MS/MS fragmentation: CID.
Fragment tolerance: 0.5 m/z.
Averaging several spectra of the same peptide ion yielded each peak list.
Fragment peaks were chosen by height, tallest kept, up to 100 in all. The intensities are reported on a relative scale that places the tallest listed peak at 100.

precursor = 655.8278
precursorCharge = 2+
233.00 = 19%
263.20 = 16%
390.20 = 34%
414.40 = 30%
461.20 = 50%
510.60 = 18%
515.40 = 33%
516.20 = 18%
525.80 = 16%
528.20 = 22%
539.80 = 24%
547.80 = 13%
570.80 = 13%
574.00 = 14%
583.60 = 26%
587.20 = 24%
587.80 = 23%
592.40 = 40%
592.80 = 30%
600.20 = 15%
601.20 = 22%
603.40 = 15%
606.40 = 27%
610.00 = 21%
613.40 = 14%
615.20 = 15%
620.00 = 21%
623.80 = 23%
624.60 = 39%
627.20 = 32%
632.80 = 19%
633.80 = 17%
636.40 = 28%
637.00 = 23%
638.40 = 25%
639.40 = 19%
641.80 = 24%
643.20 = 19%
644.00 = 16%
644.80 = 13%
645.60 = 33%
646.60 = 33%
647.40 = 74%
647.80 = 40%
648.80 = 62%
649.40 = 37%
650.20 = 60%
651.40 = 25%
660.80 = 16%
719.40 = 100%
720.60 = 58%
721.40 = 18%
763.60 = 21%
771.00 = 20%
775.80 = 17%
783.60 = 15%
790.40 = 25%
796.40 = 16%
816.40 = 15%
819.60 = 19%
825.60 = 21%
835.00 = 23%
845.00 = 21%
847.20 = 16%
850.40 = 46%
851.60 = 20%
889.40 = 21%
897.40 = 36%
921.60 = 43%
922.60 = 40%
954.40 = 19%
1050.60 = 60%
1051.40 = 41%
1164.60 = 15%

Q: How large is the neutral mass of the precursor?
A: Computed: 1309.641 Da. Method: (m/z − 1.00728) × 2.

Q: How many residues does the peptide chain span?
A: 12 residues.

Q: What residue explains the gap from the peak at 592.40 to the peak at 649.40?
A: The spacing comes out at 57.00. That corresponds to glycine (G), residue mass 57.02.

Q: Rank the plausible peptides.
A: M[+15.9949]IEAMGFTGPLK (almost certain)

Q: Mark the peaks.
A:
ion	m/z
b3	390.20
y4	414.40
b4	461.20
y5	515.40
y10^2+	525.80
b5	592.40
precursor-H2O^2+	646.60
b6	649.40
y7	719.40
y7 M+1	720.60
b7	796.40
y8	850.40
y8 M+1	851.60
b8	897.40
y9	921.60
b9	954.40
y10	1050.60
b11	1164.60

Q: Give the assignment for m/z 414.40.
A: The ion y4 accounts for m/z 414.40: the last 4 residues (GPLK), charge 1+.